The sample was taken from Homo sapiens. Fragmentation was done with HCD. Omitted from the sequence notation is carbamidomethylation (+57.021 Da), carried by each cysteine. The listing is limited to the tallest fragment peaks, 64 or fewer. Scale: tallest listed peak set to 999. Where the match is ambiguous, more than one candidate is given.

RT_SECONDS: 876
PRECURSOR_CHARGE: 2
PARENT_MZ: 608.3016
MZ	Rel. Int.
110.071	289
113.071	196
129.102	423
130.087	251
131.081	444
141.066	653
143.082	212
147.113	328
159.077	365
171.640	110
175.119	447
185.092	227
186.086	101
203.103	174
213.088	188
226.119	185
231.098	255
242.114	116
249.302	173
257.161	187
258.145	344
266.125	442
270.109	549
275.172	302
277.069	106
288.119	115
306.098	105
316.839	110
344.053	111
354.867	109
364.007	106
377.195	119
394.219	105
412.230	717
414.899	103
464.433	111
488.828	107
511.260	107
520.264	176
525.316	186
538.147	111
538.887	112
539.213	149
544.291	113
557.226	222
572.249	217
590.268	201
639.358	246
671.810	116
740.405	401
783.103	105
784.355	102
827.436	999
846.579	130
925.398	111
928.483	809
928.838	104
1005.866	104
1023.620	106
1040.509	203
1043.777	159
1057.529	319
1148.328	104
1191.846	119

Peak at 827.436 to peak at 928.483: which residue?
The spacing comes out at 101.047. That corresponds to threonine (T), residue mass 101.048.

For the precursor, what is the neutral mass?
1214.589 Da, obtained as 2 × (m/z − 1.00728).

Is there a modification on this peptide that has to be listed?
Negative.

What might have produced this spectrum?
GTETSTNLHQK - 99%

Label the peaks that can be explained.
827.436	y7
928.483	y8
412.230	y3
141.066	b2-H2O
270.109	b3-H2O
131.081	a2
266.125	internal HQ
129.102	y1-H2O
740.405	y6
159.077	b2
258.145	y2-NH3
147.113	y1
1057.529	y9
275.172	y2
110.071	imm(H)
231.098	internal TE
130.087	y1-NH3
639.358	y5
1040.509	y9-NH3
213.088	internal TE-H2O
257.161	y2-H2O
525.316	y4
520.264	y9-H2O²⁺
203.103	internal TE-CO
288.119	b3
394.219	y3-H2O

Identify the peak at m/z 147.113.
Ion y1 is the peak at m/z 147.113: the last residue (K), charge 1+.

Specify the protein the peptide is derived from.
Prolyl endopeptidase (PREP, P48147), residues 199 to 209.